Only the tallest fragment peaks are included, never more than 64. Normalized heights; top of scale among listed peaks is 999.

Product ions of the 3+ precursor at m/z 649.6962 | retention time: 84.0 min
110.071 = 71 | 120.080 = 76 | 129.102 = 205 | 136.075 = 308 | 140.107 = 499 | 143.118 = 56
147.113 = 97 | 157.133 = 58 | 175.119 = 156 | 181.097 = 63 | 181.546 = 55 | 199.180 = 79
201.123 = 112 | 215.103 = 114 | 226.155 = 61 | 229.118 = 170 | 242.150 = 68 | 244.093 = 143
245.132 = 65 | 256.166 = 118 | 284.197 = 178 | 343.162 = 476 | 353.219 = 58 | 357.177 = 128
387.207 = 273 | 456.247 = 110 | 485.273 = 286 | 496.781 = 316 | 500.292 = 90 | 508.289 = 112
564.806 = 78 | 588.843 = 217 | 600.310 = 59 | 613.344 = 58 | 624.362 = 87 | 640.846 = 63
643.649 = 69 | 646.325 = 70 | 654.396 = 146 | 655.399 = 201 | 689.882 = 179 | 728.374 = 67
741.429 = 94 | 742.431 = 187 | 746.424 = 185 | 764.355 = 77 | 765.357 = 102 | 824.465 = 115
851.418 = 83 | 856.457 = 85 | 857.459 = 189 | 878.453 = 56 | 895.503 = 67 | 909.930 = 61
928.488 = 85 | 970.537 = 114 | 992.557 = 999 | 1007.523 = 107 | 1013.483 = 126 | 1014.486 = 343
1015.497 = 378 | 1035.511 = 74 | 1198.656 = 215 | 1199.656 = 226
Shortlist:
  VDQIIMAK(prop)PAGGPKPPSGK (90%)
Chemical formula: C87H147N23O25S; Theoretical neutral mass: 1946.0659 Da; Precursor mass error: +0.4 ppm; Intensity explained: 42%; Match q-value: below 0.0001; From protein: T-complex protein 1 subunit theta (CCT8, P50990); Residues: 521-539; Stretches of unproven order: V1-D2, G11-K14, P15-G18
Peak assignments: y1 at 147.113, y5 at 485.273, y9 at 824.465, y10 at 895.503, y11 at 992.557, y11²⁺ at 496.781, y12²⁺ at 588.843, y13²⁺ at 624.362, y14²⁺ at 689.882, y15²⁺ at 746.424, b2 at 215.103, b3 at 343.162, b4 at 456.247, y1-H2O at 129.102, int. AK(prop)P at 353.219, int. DQI at 357.177, int. MAK(prop) at 387.207, int. IMAK(prop) at 500.292, int. PAGGPK at 508.289

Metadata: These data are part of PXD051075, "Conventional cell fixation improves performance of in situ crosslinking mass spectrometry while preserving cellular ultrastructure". The study covers Escherichia coli and Homo sapiens. Sample details: strain: A549; material: cells; treatment: no fixation; dose: 1 mM labeling reagent; time: 30 min labeling; medium: Ham's F-12K with 10% FBS. Protease used: trypsin. Acquired on Orbitrap Eclipse with HCD.